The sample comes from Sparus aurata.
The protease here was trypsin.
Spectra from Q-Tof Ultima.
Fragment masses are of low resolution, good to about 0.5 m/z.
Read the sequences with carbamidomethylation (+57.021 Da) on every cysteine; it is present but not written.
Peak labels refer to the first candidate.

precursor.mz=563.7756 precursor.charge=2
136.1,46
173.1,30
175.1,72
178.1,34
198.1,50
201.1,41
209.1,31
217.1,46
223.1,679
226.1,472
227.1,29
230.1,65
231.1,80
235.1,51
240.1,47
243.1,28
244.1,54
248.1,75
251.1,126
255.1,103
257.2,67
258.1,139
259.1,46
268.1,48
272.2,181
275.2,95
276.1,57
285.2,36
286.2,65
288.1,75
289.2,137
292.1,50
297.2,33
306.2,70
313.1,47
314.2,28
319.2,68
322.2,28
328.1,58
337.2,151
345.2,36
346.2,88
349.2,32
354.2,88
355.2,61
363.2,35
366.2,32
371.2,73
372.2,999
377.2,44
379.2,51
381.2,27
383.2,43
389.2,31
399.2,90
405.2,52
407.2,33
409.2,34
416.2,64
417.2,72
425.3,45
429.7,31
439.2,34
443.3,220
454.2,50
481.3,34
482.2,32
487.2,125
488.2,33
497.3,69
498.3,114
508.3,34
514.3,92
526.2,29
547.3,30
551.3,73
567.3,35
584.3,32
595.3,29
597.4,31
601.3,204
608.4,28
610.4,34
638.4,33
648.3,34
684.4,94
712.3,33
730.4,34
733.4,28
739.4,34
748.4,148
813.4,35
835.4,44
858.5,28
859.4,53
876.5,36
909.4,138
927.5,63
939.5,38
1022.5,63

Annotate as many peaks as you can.
ion	m/z
immonium Y	136.1
a2	223.1
b2	251.1
y2-H2O	257.2
y2-NH3 or y5(2+)	258.1
y2	275.2
y3-H2O	354.2
y3	372.2
b3	379.2
y4-H2O	425.3
y4	443.3
y5-NH3	497.3
a4	498.3
b4-H2O	508.3
y5	514.3
b4	526.2
y6-NH3	584.3
b5-H2O	595.3
y6	601.3
b6	684.4
y7-H2O	730.4
y7	748.4
b8-NH3	835.4
y8-H2O	858.5
y8-NH3	859.4
y8	876.5
y9-NH3	1022.5

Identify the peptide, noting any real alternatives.
#1 SYQFSAAPQK 99%